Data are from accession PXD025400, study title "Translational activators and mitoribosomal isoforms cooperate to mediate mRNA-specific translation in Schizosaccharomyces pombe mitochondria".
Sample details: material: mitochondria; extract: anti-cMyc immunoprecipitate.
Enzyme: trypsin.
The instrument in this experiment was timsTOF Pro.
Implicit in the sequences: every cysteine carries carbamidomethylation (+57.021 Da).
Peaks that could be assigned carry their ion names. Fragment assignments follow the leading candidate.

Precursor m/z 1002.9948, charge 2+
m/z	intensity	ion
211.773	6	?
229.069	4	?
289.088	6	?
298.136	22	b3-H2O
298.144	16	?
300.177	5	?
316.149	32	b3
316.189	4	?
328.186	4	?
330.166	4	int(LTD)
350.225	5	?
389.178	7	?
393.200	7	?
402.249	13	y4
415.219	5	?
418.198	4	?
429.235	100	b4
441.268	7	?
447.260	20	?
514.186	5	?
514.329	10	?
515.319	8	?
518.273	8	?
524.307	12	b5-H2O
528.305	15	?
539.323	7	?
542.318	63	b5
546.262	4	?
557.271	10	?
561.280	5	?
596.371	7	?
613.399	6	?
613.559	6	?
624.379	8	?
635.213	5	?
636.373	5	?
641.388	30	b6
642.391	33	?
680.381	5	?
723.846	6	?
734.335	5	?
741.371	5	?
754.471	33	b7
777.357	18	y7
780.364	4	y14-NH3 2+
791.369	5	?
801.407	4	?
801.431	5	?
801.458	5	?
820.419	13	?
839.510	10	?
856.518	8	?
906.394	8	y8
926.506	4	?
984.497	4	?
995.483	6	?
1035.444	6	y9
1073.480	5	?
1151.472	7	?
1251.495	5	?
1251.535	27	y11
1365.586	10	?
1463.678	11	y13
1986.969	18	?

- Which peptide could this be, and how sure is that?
  DTVLIVLTDEEMEDGVAR
Match confidence: 0.99
Next best: none

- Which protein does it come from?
  Cell division cycle protein 48 (cdc48, Q9P3A7), residues 86 to 103.